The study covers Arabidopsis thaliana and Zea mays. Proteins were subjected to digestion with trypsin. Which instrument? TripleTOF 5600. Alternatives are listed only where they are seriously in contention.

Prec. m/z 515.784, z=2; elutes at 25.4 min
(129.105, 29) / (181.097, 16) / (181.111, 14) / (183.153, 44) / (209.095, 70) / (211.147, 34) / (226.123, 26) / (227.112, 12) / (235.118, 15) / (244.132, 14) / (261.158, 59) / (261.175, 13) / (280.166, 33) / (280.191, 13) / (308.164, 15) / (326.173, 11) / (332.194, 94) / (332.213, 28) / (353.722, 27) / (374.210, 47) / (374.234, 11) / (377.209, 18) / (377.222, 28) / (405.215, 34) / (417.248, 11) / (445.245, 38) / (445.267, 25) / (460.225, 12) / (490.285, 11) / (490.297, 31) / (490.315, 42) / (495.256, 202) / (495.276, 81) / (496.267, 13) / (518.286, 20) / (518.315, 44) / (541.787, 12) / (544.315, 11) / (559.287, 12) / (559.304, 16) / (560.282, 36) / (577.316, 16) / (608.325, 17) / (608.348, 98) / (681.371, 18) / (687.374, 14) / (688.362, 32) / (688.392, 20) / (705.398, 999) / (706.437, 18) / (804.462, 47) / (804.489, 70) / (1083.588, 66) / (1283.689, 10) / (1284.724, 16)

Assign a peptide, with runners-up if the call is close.
EPVPLYANK
Match confidence: secure, 99%

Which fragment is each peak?
129.105 (y1-H2O), 183.153 (int(PL-CO)), 209.095 (b2-H2O), 211.147 (int(PL)), 244.132 (y2-NH3), 261.158 (y2), 308.164 (b3-H2O), 326.173 (b3), 332.194 (y3), 374.210 (int(PLY)), 405.215 (b4-H2O), 445.245 (int(PLYA)), 495.256 (y4), 496.267 (y4 isotope), 518.286 (b5-H2O), 559.287 (int(PLYAN)), 608.348 (y5), 681.371 (b6-H2O), 688.362 (y6-NH3), 705.398 (y6), 804.462 (y7)

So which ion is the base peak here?
The ion observed at m/z 705.398 is y6. It represents the last 6 residues (PLYANK), charge 1+.

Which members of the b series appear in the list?
b3.